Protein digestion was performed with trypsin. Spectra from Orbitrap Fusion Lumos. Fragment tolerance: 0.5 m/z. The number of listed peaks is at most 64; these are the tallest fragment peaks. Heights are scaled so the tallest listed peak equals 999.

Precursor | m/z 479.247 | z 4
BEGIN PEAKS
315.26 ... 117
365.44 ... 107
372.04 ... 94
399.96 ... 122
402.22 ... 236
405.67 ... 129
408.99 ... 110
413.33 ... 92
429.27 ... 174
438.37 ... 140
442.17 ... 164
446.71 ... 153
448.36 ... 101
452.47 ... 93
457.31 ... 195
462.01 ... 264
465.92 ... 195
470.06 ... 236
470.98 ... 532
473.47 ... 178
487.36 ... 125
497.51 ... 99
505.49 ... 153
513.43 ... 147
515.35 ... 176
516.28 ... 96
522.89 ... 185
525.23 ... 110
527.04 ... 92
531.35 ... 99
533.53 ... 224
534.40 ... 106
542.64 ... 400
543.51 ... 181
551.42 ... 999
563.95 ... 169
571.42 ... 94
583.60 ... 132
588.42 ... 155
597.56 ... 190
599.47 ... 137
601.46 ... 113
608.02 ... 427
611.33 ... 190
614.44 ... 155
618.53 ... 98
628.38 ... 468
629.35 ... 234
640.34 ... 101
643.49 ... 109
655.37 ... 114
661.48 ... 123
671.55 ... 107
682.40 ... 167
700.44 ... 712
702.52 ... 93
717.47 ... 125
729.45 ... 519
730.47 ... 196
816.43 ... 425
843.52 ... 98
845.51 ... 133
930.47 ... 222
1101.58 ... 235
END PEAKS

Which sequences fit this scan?
DKSAIGGAIGNNSTGSHSLK
ID confidence: almost certain

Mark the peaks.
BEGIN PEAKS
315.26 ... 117 [unassigned]
365.44 ... 107 [unassigned]
372.04 ... 94 [unassigned]
399.96 ... 122 [unassigned]
402.22 ... 236 [b4]
405.67 ... 129 [unassigned]
408.99 ... 110 [unassigned]
413.33 ... 92 [unassigned]
429.27 ... 174 [unassigned]
438.37 ... 140 [unassigned]
442.17 ... 164 [unassigned]
446.71 ... 153 [unassigned]
448.36 ... 101 [unassigned]
452.47 ... 93 [unassigned]
457.31 ... 195 [unassigned]
462.01 ... 264 [unassigned]
465.92 ... 195 [y9(2+)]
470.06 ... 236 [unassigned]
470.98 ... 532 [unassigned]
473.47 ... 178 [unassigned]
487.36 ... 125 [a5]
497.51 ... 99 [unassigned]
505.49 ... 153 [unassigned]
513.43 ... 147 [unassigned]
515.35 ... 176 [b5]
516.28 ... 96 [unassigned]
522.89 ... 185 [y10(2+)]
525.23 ... 110 [unassigned]
527.04 ... 92 [unassigned]
531.35 ... 99 [unassigned]
533.53 ... 224 [unassigned]
534.40 ... 106 [unassigned]
542.64 ... 400 [unassigned]
543.51 ... 181 [unassigned]
551.42 ... 999 [y11(2+)]
563.95 ... 169 [unassigned]
571.42 ... 94 [y5]
583.60 ... 132 [unassigned]
588.42 ... 155 [unassigned]
597.56 ... 190 [unassigned]
599.47 ... 137 [unassigned]
601.46 ... 113 [unassigned]
608.02 ... 427 [y12(2+)]
611.33 ... 190 [b7-18 or y6-17]
614.44 ... 155 [unassigned]
618.53 ... 98 [unassigned]
628.38 ... 468 [y6]
629.35 ... 234 [unassigned]
640.34 ... 101 [unassigned]
643.49 ... 109 [y13(2+)]
655.37 ... 114 [unassigned]
661.48 ... 123 [unassigned]
671.55 ... 107 [unassigned]
682.40 ... 167 [b8-18]
700.44 ... 712 [b8 or y15(2+)]
702.52 ... 93 [unassigned]
717.47 ... 125 [unassigned]
729.45 ... 519 [y7]
730.47 ... 196 [y7+i]
816.43 ... 425 [y8]
843.52 ... 98 [unassigned]
845.51 ... 133 [unassigned]
930.47 ... 222 [y9]
1101.58 ... 235 [y11]
END PEAKS

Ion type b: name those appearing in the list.
b4 and b5.

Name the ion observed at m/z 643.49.
The ion y13(2+) gives the peak at m/z 643.49; it corresponds to the last 13 residues (AIGNNSTGSHSLK), charge 2+.